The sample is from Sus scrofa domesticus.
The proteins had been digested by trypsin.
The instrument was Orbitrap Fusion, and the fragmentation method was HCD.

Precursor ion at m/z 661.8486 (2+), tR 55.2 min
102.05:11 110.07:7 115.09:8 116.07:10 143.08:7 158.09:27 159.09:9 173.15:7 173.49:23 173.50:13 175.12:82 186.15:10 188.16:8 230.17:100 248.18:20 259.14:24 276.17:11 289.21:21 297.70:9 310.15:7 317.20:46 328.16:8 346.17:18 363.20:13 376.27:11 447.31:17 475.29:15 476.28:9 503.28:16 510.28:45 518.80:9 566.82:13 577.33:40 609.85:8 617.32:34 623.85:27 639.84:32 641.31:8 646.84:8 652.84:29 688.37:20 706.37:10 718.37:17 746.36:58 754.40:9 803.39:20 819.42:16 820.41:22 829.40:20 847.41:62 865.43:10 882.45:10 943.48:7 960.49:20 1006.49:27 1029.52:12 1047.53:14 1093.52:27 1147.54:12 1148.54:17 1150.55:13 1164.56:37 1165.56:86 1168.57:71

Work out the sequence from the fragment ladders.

With a charge of 2+, the precursor at m/z 661.8486 amounts to 1321.683 Da as a neutral molecule.

y series, C-terminal residue first, counted from water plus a proton (19.018):
y1 175.12: +156.10 = R
y2 276.17: +101.05 = T
y3 363.20: +87.03 = S
y4 476.28: +113.08 = L/I
y5 577.33: +101.05 = T
y6 706.37: +129.04 = E
y7 820.41: +114.04 = N
y8 1006.49: +186.08 = W
Gap from the last y ion to MH+: 316.20 = S with the terminal +229.16

Reading the b ions from the N-terminus, with a proton (1.007) as the start:
b1 317.20: +316.19 = S with the terminal +229.16
b2 503.28: +186.08 = W
b3 617.32: +114.04 = N
b4 746.36: +129.04 = E
b5 847.41: +101.05 = T
b6 960.49: +113.08 = L/I
b7 1047.53: +87.04 = S
Delta (MH+ - H2O - last b): 257.15 = a mass that would fit R + T

The matched sequence, (+229.16)-SWNETLSTR, has a theoretical mass of 1321.683 Da. Note that the steps do not separate L from I.

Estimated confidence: 99%
What each peak is:
y1: 175.12
y2: 276.17
y3: 363.20
y4: 476.28
y5: 577.33
y6: 706.37
y7: 820.41
y8: 1006.49
b1: 317.20
b2: 503.28
b3: 617.32
b4: 746.36
b5: 847.41
b6: 960.49
b7: 1047.53
y1-NH3: 158.09
y2-NH3: 259.14
y3-NH3: 346.17
y6-H2O: 688.37
y7-NH3: 803.39
b5-H2O: 829.40
b6-NH3: 943.48
b7-H2O: 1029.52
a1: 289.21
a2: 475.29
a4: 718.37
a5: 819.42
prec-H2O(2+): 652.84
E immonium: 102.05
W immonium: 159.09
cleaved tag: 230.17